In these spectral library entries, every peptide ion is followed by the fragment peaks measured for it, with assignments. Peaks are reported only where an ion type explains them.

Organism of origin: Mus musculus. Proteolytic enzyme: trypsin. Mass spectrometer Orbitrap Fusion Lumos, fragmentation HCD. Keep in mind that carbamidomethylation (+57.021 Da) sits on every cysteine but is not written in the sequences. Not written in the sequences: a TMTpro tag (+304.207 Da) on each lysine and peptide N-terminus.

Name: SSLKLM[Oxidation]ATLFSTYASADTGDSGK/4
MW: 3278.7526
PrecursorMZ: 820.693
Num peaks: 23
120.081 100 imm F
136.076 43 imm Y
159.077 10 AS internal
305.215 31 whole tag
451.321 58 y1+
508.342 56 y2+
512.837 26 b4++
569.380 34 b5++
595.375 51 y3+
642.897 21 b6++
678.417 23 b7++
710.404 25 y4+
719.935 42 b8-H2O++
728.940 49 b8++
767.423 51 y5+
776.476 23 b9-H2O++
785.482 65 b9++
859.016 31 b10++
868.471 19 y6+
893.533 13 b11-H2O++
902.532 16 b11++
944.053 30 b12-H2O++
983.503 18 y7+
Reliability: confident, 99%

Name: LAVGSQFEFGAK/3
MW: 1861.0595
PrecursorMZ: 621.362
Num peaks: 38
101.071 8 imm Q
102.055 3 imm E
120.081 90 imm F
145.061 5 GS internal
198.088 5 SQ-H2O internal
205.097 10 FG internal
216.098 7 SQ internal
249.124 12 FE-CO internal
255.109 7 GSQ-H2O internal
259.108 10 FE-H2O internal
273.120 6 GSQ internal
276.135 4 QF internal
277.119 20 FE internal
305.215 10 whole tag
387.167 3 QFE-H2O internal
390.304 4 a1+
405.177 3 QFE internal
418.299 23 b1+
451.321 73 y1+
489.336 66 b2+
522.358 39 y2+
560.411 5 a3+
579.379 100 y3+
588.405 65 b3+
645.427 47 b4+
704.466 4 a5+
714.448 19 b5-H2O+
726.448 53 y4+
732.459 28 b5+
832.522 8 a6+
837.480 6 y5-H2O+
842.506 16 b6-H2O+
855.491 13 y5+
860.518 70 b6+
979.592 3 a7+
1002.560 6 y6+
1007.586 9 b7+
1136.630 14 b8+
Reliability: confident, 99%

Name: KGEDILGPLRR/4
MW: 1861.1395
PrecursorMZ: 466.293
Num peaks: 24
112.087 6 imm R-NH3
175.119 49 y1+
271.182 10 y4++
299.693 16 y5++
305.215 9 whole tag
356.235 11 y6++
369.263 8 b1++
397.773 5 b2++
412.777 64 y7++
424.267 5 GPLR internal
462.295 10 b3++
470.292 7 y8++
519.808 100 b4++
524.330 9 y4-NH3+
541.359 7 y4+
576.351 23 b5++
581.353 30 y5-NH3+
598.380 21 y5+
661.402 5 b7++
694.438 14 y6-NH3+
711.461 8 y6+
807.519 6 y7-NH3+
824.547 11 y7+
1108.608 5 y10-NH3+
Reliability: confident, 99%

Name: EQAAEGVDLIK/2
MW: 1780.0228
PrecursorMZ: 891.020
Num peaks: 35
258.109 3 AEG internal
272.124 6 AAE internal
305.215 35 whole tag
385.211 4 GVDL internal
406.262 17 a1+
434.258 72 b1+
434.289 3 y1-NH3+
451.320 100 y1+
534.321 13 a2+
562.316 49 b2+
564.404 33 y2+
605.361 13 a3+
633.353 64 b3+
676.395 10 a4+
677.490 49 y3+
704.391 52 b4+
775.489 4 y4-NH3+
792.516 32 y4+
805.436 9 a5+
833.432 52 b5+
882.017 4 p-H2O++
930.599 4 y6-H2O+
948.604 31 y6+
961.527 10 a7+
989.525 22 b7+
1059.638 4 y7-H2O+
1077.651 16 y7+
1086.533 4 b8-H2O+
1104.550 94 b8+
1148.686 18 y8+
1189.640 9 a9+
1217.636 42 b9+
1219.724 11 y9+
1330.720 24 b10+
1347.777 7 y10+
Reliability: confident, 99%